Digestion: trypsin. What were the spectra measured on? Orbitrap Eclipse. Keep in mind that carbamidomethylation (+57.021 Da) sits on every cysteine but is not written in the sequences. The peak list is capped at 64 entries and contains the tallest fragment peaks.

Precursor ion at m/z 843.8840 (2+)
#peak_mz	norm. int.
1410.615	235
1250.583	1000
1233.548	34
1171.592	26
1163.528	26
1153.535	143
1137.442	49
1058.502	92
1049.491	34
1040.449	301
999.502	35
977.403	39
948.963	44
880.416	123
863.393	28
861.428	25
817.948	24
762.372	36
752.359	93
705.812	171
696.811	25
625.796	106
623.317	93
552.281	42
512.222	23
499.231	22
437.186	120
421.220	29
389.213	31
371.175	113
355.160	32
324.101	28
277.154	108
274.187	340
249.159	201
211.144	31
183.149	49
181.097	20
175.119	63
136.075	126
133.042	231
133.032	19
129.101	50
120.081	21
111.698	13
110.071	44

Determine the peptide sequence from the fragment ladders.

A precursor at m/z 843.8840 with charge 2+ means a neutral mass of 1685.753 Da.

In the y series, reading runs from the C-terminus and begins at water plus a proton (19.018):
y1 175.119: +156.101 = R
y2 274.187: +99.068 = V
y3 389.213: +115.026 = D
y4 552.281: +163.068 = Y
y5 623.317: +71.036 = A
y6 752.359: +129.042 = E
y7 880.416: +128.057 = Q
y8 1040.449: +160.033 = C(+57.02)
y9 1153.535: +113.086 = L/I
y10 1250.583: +97.048 = P
y11 1410.615: +160.032 = C(+57.02)
From the final y ion to the whole peptide (MH+): 276.15 = perhaps L/I + Y (order unknown)

b-ion ladder, read starting at the N-terminus, from a single proton (1.007):
b2 277.154: +276.147 = perhaps L/I + Y (order unknown)
b3 437.186: +160.032 = C(+57.02)

Putting the steps together: [276.147 Da]CPLCQEAYDVR. This is not a full sequence. I and L are not distinguished.

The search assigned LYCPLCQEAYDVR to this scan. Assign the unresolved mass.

276.147 = LY (calculated 276.147)
Whole peptide: calculated 1685.754 Da, measured 1685.753.

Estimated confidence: firm, 99%
Fragment assignments: {"1250.583": "y10", "274.187": "y2", "1040.449": "y8", "1410.615": "y11", "133.042": "Imm-C(cam)", "249.159": "a2", "705.812": "y11(2+)", "1153.535": "y9", "136.075": "Imm-Y", "880.416": "y7", "437.186": "b3", "371.175": "internal-CPL", "277.154": "b2", "625.796": "y10(2+)", "752.359": "y6", "623.317": "y5", "175.119": "y1", "183.149": "internal-PL-CO", "552.281": "y4", "1233.548": "y10-NH3", "211.144": "internal-PL", "389.213": "y3", "324.101": "internal-YC", "863.393": "y7-NH3", "696.811": "y11-H2O(2+)", "499.231": "internal-PLCQ"}